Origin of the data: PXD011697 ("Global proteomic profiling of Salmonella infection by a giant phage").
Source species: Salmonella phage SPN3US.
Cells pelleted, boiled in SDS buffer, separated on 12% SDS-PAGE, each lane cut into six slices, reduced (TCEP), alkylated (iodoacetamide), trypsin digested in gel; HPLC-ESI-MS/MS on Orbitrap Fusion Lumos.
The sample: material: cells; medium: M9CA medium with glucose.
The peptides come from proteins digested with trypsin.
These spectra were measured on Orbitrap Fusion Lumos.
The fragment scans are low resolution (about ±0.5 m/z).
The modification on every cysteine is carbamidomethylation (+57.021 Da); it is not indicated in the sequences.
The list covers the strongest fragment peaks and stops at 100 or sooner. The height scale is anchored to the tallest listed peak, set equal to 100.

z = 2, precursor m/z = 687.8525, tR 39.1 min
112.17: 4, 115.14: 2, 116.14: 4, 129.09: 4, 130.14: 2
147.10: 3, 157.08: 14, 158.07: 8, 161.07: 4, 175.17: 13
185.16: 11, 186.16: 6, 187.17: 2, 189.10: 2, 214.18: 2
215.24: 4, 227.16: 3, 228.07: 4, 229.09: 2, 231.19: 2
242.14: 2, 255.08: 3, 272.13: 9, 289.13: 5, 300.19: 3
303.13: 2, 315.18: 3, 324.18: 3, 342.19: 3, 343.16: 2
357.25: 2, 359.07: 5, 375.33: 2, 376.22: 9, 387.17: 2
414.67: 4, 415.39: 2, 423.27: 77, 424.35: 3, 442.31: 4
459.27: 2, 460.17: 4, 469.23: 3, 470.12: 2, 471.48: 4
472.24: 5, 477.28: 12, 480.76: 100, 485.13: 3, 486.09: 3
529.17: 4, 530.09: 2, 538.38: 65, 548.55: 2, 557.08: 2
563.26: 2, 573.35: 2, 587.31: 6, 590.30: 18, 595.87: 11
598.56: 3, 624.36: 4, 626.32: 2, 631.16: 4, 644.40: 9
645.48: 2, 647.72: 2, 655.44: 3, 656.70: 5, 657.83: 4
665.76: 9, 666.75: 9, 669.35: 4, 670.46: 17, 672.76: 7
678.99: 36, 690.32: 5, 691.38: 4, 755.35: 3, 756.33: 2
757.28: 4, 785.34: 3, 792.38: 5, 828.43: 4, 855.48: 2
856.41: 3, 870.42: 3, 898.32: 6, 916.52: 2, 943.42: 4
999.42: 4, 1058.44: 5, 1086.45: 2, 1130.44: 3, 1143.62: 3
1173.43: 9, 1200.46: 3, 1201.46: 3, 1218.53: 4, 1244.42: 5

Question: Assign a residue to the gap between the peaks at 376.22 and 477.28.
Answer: The residue mass of threonine (T) is 101.05, which matches the gap of 101.06.

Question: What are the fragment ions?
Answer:
- y1, 175.17
- y3, 289.13
- y4, 376.22
- y5, 477.28
- y6, 590.30
- y8++, 423.27
- y9++, 480.76
- y10++, 538.38
- y11++, 595.87
- b2, 185.16
- b3, 300.19
- b7, 785.34
- b11, 1143.62
- y2-H2O, 214.18
- y5-H2O, 459.27
- y6-NH3, 573.35
- b6-NH3, 669.35
- a4, 387.17
- a2 or y1-H2O, 157.08
- a3 or y3-NH3, 272.13
- precursor-H2O++, 678.99

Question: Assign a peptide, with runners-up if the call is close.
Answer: LADDDRVLTSGGR [0.99]

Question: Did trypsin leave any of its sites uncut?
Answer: Yes; the enzyme missed 1, after R6.

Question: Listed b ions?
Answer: b2, b3, b7 and b11.

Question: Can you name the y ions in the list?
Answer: y1, y3, y4, y5, y6, y8, y9, y10 and y11.